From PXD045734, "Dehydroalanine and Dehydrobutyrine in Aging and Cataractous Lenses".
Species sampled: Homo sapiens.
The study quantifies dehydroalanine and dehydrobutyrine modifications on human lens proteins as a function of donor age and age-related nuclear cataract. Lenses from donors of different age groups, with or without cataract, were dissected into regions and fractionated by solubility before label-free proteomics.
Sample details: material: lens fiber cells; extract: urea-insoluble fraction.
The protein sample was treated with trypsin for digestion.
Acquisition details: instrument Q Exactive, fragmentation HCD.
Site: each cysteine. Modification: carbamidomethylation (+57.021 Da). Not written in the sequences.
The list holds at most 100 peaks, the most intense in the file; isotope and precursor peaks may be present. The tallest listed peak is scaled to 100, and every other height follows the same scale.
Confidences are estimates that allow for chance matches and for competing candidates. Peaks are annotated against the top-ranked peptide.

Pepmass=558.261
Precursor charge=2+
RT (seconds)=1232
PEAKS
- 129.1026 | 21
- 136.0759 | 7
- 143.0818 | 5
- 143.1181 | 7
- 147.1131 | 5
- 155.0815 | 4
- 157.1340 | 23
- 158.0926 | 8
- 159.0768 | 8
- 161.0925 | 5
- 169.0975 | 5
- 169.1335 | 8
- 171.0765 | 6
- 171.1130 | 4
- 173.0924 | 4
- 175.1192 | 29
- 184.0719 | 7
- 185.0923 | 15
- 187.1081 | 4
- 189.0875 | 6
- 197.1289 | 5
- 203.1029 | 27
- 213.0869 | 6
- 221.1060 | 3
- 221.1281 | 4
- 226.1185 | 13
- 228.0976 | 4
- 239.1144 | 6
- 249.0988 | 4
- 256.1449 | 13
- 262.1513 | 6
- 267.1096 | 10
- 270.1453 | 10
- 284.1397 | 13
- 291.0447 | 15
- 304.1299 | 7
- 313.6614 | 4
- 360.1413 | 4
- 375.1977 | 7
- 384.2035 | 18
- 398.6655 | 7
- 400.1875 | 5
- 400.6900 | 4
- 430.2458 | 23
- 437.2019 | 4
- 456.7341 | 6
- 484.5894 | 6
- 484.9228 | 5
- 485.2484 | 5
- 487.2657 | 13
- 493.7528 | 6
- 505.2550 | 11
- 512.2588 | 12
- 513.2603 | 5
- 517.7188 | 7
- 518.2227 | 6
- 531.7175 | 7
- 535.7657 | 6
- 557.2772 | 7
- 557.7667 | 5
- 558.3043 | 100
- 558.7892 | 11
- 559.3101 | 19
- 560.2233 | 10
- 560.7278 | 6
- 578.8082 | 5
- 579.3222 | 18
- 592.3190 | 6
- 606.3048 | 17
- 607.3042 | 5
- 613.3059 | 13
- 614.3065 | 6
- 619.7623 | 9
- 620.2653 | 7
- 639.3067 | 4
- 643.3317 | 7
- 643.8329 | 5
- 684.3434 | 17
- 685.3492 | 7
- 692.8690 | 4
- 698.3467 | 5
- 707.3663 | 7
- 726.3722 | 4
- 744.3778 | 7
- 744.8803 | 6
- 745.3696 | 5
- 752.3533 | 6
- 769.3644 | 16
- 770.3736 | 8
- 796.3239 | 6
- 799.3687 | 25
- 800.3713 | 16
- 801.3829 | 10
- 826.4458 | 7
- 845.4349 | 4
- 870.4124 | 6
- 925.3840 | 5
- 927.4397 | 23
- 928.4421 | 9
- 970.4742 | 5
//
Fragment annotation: y1 +R 175.1192; y4 +CVA 505.2550; y5 +T 606.3048; y6 +Y 769.3644; y7 +T 870.4124; y8 +G 927.4397; b2 +ST 189.0875; y1-NH3 158.0926; b2-H2O 171.0765; b3-H2O 228.0976; a2 161.0925; imm Y 136.0759; y5 isotope 607.3042; y6 isotope 770.3736; y8 isotope 928.4421
Candidates, best first: {"STGTYTCVAR": "99%"}
Modifications: only the fixed ones
Molecular formula: C45H74N14O17S
Monoisotopic mass: 1114.5077 Da
Intensity explained: 17%
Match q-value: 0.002
Source protein: Neuronal cell adhesion molecule (NRCAM, Q92823)
Position in protein: 519-528
Residues whose order the peaks leave open: S1-T2, C7-A9